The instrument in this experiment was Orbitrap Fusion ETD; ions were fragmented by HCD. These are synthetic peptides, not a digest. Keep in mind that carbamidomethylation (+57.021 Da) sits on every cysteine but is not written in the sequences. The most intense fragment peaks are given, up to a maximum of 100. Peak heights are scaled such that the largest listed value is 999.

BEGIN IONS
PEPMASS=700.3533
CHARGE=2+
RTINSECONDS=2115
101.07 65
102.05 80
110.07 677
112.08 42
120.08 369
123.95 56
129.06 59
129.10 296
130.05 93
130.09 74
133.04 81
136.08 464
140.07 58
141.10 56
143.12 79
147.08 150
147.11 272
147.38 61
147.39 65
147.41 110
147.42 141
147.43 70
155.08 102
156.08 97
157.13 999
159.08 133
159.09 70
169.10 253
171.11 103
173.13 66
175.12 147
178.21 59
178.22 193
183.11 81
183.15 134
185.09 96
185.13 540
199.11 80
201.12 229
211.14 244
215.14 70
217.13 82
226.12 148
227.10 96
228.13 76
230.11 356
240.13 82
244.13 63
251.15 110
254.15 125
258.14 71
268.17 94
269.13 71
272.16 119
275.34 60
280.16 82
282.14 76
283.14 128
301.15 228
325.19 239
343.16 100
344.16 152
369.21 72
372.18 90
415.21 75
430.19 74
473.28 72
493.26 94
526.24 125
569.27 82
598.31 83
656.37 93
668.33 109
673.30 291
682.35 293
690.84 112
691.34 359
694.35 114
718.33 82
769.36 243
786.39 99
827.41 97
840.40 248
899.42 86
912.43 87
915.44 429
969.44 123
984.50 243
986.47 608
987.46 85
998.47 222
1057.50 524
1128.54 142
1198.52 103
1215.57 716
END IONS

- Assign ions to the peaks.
  - 147.08: y1 +Q
- 526.24: y5
- 673.30: y6 +F
- 786.39: y7 +I
- 915.44: y8 +E
- 986.47: y9 +A
- 1057.50: y10 +A
- 1128.54: y11 +A
- 1215.57: y12 +S
- 185.13: b2 +AI
- 272.16: b3 +S
- 129.06: y1-H2O
- 130.05: y1-NH3
- 769.36: y7-NH3
- 969.44: y9-NH3
- 1198.52: y12-NH3
- 254.15: b3-H2O
- 325.19: b4-H2O
- 157.13: a2
- 691.34: prec-H2O++
- 159.08: int. SA
- 173.13: int. IS-CO
- 183.11: int. IS-H2O
- 201.12: int. IS
- 230.11: int. SAA
- 301.15: int. SAAA
- 343.16: int. AAAE
- 101.07: Q immonium
- 102.05: E immonium
- 110.07: H immonium
- 120.08: F immonium
- 987.46: y9 13C

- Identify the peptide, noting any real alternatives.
  - AISAAAEIFHGNAQ	0.99

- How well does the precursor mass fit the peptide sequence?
  Theoretical m/z 700.3519; mass error +2.0 ppm.

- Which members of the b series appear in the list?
  b2 and b3.

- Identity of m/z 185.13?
  The peak at m/z 185.13 is b2: the first 2 residues (AI), charge 1+.

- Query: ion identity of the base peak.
  m/z: 157.13 | Ion: a2 | Description: the first 2 residues (AI), charge 1+, minus CO